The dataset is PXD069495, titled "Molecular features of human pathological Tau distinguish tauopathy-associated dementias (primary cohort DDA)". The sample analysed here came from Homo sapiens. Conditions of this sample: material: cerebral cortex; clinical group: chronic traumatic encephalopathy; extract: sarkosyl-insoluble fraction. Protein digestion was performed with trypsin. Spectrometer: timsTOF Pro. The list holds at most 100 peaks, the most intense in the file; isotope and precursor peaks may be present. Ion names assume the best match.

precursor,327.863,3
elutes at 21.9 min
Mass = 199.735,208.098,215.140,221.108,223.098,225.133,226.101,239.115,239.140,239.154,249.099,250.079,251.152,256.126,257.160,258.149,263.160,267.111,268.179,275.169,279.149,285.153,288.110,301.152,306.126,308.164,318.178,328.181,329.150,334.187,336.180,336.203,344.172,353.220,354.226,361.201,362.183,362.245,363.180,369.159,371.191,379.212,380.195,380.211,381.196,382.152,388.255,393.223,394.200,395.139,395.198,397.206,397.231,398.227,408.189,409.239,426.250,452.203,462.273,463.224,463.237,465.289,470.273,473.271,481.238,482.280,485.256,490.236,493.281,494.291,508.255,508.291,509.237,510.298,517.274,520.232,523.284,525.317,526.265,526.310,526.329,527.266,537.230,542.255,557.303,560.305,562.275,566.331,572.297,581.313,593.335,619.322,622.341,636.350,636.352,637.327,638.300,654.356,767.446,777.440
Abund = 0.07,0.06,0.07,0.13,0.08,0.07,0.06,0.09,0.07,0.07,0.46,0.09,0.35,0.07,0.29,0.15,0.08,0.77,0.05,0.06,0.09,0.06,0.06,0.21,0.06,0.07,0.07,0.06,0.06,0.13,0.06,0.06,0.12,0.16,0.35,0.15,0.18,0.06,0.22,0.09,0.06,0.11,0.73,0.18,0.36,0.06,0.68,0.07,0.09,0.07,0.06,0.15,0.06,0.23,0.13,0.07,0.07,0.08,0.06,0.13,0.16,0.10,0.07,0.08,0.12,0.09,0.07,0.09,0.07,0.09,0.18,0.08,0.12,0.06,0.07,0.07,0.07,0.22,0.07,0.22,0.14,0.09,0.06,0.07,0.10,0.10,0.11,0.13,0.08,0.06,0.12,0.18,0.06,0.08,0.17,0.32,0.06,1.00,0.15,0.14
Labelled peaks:
mz,ion
275.17,y2 +QK
388.26,y3 +I
525.32,y4 +H
263.16,y4++
654.36,y5 +E
767.45,y6 +L
215.14,b2 +LT
257.16,y2-H2O
258.15,y2-NH3
508.29,y4-NH3
636.35,y5-H2O
637.33,y5-NH3
409.24,b7-H2O++
362.18,int. LEH-H2O
380.20,int. LEH
481.24,int. TLEH
508.26,int. EHIQ
381.20,int. LEH isotope
Candidates, best first: {"LTLEHIQK": "secure, 98%"}
Matched intensity: 34% | Cleavages seen: 5 of 7 | Protein: Serine/threonine-protein kinase BRSK2 (BRSK2, Q8IWQ3) | Residues: 259-266 | Taxon: Homo sapiens | Residues the ladder does not order: L1-T2, Q7-K8